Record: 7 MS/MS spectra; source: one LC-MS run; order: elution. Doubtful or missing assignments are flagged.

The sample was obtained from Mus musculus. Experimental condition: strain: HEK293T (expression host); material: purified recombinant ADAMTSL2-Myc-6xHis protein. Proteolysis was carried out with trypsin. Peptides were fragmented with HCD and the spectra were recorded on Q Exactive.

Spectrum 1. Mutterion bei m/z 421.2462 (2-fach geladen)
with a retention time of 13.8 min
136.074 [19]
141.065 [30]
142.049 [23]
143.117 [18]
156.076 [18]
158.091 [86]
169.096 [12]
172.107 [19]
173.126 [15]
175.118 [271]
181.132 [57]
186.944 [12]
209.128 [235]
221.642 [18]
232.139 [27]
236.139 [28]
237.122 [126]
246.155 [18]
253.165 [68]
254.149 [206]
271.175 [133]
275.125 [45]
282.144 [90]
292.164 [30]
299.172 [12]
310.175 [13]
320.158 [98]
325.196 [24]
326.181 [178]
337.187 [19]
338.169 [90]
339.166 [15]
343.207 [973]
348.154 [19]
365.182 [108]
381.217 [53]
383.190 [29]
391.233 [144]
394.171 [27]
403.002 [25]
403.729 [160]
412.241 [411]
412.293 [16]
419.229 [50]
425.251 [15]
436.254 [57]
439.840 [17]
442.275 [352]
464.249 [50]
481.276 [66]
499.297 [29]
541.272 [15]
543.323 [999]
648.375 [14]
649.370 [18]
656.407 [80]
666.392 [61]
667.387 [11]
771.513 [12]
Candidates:
#1 [Carbamidomethyl]-QLTVPAR (prob. 85%)
#2 none of these (prob. 15%)
Mods: carbamidomethylation on the N-terminus
Explained intensity: 65%
Protein match: ADAMTS-like protein 2 (Adamtsl2, Q7TSK7)
Ions assigned:
m/z 543.32: y5
m/z 343.21: y3
m/z 412.24: precursor-H2O^2+
m/z 442.28: y4
m/z 175.12: y1
m/z 326.18: y3-NH3
m/z 271.18: a2
m/z 282.14: b2-NH3
m/z 158.09: a1
m/z 656.41: y6
m/z 481.28: b4-H2O
m/z 383.19: b3-NH3
m/z 325.20: y3-H2O
m/z 246.16: y2
m/z 649.37: b6-H2O
m/z 221.64: y4^2+
m/z 425.25: y4-NH3
m/z 299.17: b2
m/z 169.10: PA internal

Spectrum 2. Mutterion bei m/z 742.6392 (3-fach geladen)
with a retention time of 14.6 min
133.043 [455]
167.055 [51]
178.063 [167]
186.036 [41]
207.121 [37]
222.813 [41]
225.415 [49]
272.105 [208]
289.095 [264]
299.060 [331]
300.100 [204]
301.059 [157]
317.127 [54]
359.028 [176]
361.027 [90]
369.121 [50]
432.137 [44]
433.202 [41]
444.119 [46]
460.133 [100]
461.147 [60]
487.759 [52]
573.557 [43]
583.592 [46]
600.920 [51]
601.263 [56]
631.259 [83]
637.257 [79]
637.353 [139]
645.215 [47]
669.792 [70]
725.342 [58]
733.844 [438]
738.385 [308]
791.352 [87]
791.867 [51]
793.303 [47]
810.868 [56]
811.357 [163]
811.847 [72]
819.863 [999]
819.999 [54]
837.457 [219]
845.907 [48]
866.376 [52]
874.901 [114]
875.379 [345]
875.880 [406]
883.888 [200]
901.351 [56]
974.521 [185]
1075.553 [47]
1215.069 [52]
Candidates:
#1 C[Pyro-carbamidomethyl]GVC[Carbamidomethyl]QGDGSSC[Carbamidomethyl]THVTGNYRK (prob. 70%)
#2 none of these (prob. 30%)
Ions assigned:
m/z 819.86: y15^2+
m/z 133.04: imm(C(cam))
m/z 733.84: y13^2+
m/z 875.88: y16-NH3^2+ 13C
m/z 875.38: y16-NH3^2+
m/z 738.39: y6
m/z 289.10: C[Carbamidomethyl]Q internal
m/z 837.46: y7
m/z 272.11: a3
m/z 300.10: b3
m/z 883.89: y16^2+
m/z 974.52: y8
m/z 811.36: y15-NH3^2+
m/z 637.35: y5
m/z 874.90: y16-H2O^2+
m/z 460.13: b4
m/z 791.35: y14^2+
m/z 725.34: y13-NH3^2+
m/z 810.87: y15-H2O^2+
m/z 317.13: GVC[Carbamidomethyl] internal
m/z 487.76: y8^2+
m/z 1075.55: y9
m/z 645.22: b6
m/z 432.14: a4

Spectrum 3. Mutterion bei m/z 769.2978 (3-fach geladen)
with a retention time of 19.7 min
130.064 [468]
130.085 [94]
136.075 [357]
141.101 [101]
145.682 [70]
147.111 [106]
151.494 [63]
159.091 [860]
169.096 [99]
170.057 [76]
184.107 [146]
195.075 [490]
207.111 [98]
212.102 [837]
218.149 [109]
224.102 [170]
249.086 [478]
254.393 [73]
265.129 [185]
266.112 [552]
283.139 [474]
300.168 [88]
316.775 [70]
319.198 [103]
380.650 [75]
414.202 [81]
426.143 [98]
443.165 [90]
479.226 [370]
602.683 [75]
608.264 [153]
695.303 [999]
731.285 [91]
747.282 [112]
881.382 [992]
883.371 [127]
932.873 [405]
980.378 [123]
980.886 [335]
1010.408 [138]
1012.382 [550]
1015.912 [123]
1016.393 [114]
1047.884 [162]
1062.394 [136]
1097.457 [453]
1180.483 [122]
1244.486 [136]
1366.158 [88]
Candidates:
#1 NPAC[Carbamidomethyl]GPQWEM[Oxidation]SEWSEC[Carbamidomethyl]TAK plus a sodium ion in place of a proton (+21.982 Da), site not determined (prob. 90%)
Protein match: ADAMTS-like protein 2 (Adamtsl2, Q7TSK7)
Ions assigned:
m/z 695.30: y6
m/z 881.38: y7
m/z 159.09: imm(W)
m/z 212.10: b2
m/z 266.11: b3-NH3
m/z 1012.38: y16^2+
m/z 195.08: b2-NH3
m/z 283.14: b3
m/z 1097.46: y9
m/z 479.23: y4
m/z 265.13: b3-H2O
m/z 1047.88: y17^2+
m/z 608.26: y5
m/z 184.11: a2
m/z 1010.41: y8
m/z 1062.39: b9
m/z 1244.49: y10
m/z 980.38: y16-CH4SO^2+
m/z 1180.48: y10-CH4SO
m/z 218.15: y2
m/z 147.11: y1
m/z 319.20: y3
m/z 141.10: PA-CO internal
m/z 169.10: PA internal
m/z 426.14: b4-NH3
m/z 130.09: y1-NH3
m/z 731.29: y18^3+
m/z 443.17: b4

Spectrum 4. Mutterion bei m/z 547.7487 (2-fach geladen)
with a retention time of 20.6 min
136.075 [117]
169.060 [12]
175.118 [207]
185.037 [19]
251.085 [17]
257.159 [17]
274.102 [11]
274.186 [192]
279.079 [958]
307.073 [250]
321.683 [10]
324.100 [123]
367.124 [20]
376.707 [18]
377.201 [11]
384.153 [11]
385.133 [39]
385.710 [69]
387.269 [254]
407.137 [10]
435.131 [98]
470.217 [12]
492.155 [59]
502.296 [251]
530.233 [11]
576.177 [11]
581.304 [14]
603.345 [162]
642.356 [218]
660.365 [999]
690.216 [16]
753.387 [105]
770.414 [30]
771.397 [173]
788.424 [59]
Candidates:
#1 C[Pyro-carbamidomethyl]YQGTDIVR (prob. 75%)
#2 none of these (prob. 25%)
Ions assigned:
m/z 660.37: y6
m/z 279.08: a2
m/z 387.27: y3
m/z 502.30: y4
m/z 307.07: b2
m/z 642.36: y6-H2O
m/z 175.12: y1
m/z 274.19: y2
m/z 771.40: y7-NH3
m/z 603.35: y5
m/z 136.08: imm(Y)
m/z 435.13: b3
m/z 385.71: y7-H2O^2+
m/z 492.16: b4
m/z 788.42: y7
m/z 770.41: y7-H2O
m/z 257.16: y2-NH3
m/z 690.22: b6-H2O
m/z 274.10: GTD internal
m/z 576.18: b5-NH3
m/z 321.68: y6-H2O^2+
m/z 407.14: a3

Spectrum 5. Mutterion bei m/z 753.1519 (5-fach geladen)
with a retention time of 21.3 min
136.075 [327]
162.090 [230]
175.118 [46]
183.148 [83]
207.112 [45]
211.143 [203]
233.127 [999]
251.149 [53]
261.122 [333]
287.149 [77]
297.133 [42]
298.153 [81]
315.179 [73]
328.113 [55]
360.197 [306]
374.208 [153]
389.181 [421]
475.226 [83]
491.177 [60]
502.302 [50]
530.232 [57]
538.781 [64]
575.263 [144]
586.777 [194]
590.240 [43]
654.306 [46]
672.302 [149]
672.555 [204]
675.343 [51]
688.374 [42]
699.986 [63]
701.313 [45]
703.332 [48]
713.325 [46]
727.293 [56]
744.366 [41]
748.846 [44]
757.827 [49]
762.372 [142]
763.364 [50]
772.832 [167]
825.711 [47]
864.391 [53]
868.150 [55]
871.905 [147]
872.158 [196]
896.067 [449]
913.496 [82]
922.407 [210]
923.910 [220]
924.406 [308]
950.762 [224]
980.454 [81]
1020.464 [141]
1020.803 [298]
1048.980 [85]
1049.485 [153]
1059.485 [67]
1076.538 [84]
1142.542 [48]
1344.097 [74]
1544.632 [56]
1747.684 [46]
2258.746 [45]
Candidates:
#1 [Delta:H(2)C(2)]-AYQWKPLYPDDYVHISSKPC[Carbamidomethyl]DLHC[Carbamidomethyl]STVDGQR (prob. 85%)
#2 none of these (prob. 15%)
Mods: an acetaldehyde adduct on the N-terminus, carbamidomethylation on C20 and carbamidomethylation on C24
Explained intensity: 73%
Protein match: ADAMTS-like protein 2 (Adamtsl2, Q7TSK7)
Ions assigned:
m/z 233.13: a2
m/z 896.07: y23^3+
m/z 389.18: b3
m/z 261.12: b2
m/z 136.08: imm(Y)
m/z 924.41: y16^2+ 13C
m/z 360.20: y3
m/z 1020.80: y26^3+ 13C
m/z 923.91: y16^2+
m/z 922.41: y8
m/z 211.14: PL internal
m/z 586.78: y10^2+
m/z 772.83: y13^2+
m/z 374.21: PLY internal
m/z 1049.49: y18^2+ 13C
m/z 575.26: b4
m/z 762.37: y7
m/z 1020.46: y26^3+
m/z 1048.98: y18^2+
m/z 1076.54: b8
m/z 183.15: PL-CO internal
m/z 475.23: y4
m/z 913.50: b7
m/z 980.45: y17^2+
m/z 315.18: WK internal
m/z 538.78: b8^2+
m/z 491.18: YPDD internal
m/z 530.23: y9^2+
m/z 1544.63: y13
m/z 328.11: PDD internal
m/z 251.15: HI internal
m/z 675.34: y6
m/z 502.30: KPLY internal
m/z 175.12: y1
m/z 701.31: PLYPDD internal
m/z 744.37: y7-H2O

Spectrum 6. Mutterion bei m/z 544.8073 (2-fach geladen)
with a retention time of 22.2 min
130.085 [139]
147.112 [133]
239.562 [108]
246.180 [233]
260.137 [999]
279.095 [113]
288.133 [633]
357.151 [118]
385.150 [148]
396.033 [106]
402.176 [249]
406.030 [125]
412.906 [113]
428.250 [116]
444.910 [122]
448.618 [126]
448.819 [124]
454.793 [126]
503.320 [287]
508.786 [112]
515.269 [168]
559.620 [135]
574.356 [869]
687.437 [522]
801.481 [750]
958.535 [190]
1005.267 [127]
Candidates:
#1 [Delta:H(2)C(2)]-NFNIAGTVVK (prob. 75%)
#2 none of these (prob. 25%)
Ions assigned:
m/z 260.14: a2
m/z 574.36: y6
m/z 801.48: y8
m/z 288.13: b2
m/z 687.44: y7
m/z 503.32: y5
m/z 402.18: b3
m/z 246.18: y2
m/z 385.15: b3-NH3
m/z 130.09: y1-NH3
m/z 147.11: y1

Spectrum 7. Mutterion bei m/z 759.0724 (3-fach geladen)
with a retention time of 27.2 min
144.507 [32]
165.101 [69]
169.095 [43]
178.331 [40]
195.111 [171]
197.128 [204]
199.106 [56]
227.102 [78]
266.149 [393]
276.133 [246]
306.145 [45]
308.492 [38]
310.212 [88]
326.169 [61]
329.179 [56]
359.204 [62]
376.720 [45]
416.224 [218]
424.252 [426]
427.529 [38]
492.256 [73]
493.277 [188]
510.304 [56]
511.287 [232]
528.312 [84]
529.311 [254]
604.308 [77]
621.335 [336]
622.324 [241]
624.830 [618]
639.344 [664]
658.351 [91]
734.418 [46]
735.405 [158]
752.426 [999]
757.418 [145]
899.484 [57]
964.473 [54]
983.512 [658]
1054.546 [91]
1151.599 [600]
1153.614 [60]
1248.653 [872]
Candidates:
#1 [Delta:H(2)C(2)]-LGLNSQLFQPPAPEVELGPSR (prob. 90%)
Mods: an acetaldehyde adduct on the N-terminus
Explained intensity: 93%
Protein match: ADAMTS-like protein 2 (Adamtsl2, Q7TSK7)
Ions assigned:
m/z 752.43: b7
m/z 1248.65: y12
m/z 639.34: b6
m/z 983.51: y9
m/z 624.83: y12^2+
m/z 1151.60: y11
m/z 424.25: b4
m/z 266.15: PPA internal
m/z 621.34: b6-H2O
m/z 529.31: y5
m/z 276.13: FQ internal
m/z 622.32: b6-NH3
m/z 511.29: b5
m/z 416.22: y4
m/z 197.13: b2
m/z 493.28: b5-H2O
m/z 195.11: PP internal
m/z 735.41: b7-NH3
m/z 757.42: y7
m/z 658.35: y6
m/z 1054.55: y10
m/z 310.21: b3
m/z 227.10: PE internal
m/z 492.26: y9^2+
m/z 359.20: y3
m/z 326.17: PEV internal
m/z 899.48: b8
m/z 199.11: PE-CO internal
m/z 329.18: SQL internal
m/z 734.42: b7-H2O
m/z 169.10: PA internal